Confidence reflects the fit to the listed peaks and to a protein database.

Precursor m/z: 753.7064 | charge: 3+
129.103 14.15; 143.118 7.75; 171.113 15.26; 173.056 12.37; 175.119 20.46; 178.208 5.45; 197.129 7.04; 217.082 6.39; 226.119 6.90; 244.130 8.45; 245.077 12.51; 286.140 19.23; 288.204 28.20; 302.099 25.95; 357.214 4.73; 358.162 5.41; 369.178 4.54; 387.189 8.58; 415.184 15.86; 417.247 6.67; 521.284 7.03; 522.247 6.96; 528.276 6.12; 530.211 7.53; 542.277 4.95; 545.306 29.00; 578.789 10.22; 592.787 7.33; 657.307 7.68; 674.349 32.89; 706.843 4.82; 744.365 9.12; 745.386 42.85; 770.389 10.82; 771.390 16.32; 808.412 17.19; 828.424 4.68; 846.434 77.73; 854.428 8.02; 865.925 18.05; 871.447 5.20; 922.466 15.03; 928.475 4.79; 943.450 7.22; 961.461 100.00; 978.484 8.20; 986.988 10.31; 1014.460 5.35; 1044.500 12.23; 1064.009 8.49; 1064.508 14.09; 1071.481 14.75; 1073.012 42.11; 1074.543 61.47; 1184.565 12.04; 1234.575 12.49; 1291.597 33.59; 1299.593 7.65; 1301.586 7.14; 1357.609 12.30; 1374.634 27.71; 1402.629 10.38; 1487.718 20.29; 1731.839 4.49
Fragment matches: no assignments
Sequence: no confident match
Observed mass: 2258.097 Da

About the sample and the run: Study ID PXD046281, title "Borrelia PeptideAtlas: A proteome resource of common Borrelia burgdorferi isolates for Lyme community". Species sampled: Borreliella burgdorferi.